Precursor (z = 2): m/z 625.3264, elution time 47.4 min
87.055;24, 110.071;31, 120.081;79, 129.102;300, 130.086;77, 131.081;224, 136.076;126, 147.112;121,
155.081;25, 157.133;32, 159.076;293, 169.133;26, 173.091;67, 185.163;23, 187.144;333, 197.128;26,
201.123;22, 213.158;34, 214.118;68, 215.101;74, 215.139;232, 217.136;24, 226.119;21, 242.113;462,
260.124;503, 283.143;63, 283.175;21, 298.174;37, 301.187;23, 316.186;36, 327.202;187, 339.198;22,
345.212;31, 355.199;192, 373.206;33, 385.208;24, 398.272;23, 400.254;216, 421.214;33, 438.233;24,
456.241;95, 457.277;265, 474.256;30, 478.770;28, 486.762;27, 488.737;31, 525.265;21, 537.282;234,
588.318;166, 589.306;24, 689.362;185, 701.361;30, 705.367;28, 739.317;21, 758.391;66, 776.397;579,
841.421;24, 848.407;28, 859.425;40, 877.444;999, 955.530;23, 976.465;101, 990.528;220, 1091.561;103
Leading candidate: SATLTSTMGPGVK, probability 99%
Mods: none
Explained intensity: 81%
Fragment ions:
* 129.102 = y1-H2O
* 130.086 = y1-NH3
* 131.081 = a2
* 147.112 = y1
* 155.081 = internal GP
* 159.076 = b2
* 173.091 = internal AT
* 187.144 = internal TL-CO
* 197.128 = internal TL-H2O
* 215.139 = internal TL
* 242.113 = b3-H2O
* 260.124 = b3
* 298.174 = internal TLT-H2O
* 316.186 = internal TLT
* 345.212 = a4
* 355.199 = b4-H2O
* 373.206 = b4
* 400.254 = y4
* 456.241 = b5-H2O
* 457.277 = y5
* 474.256 = b5
* 486.762 = y10-H2O(2+)
* 537.282 = y11-H2O(2+)
* 588.318 = y6
* 689.362 = y7
* 758.391 = y8-H2O
* 776.397 = y8
* 859.425 = y9-H2O
* 877.444 = y9
* 990.528 = y10

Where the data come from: The digesting enzyme was trypsin.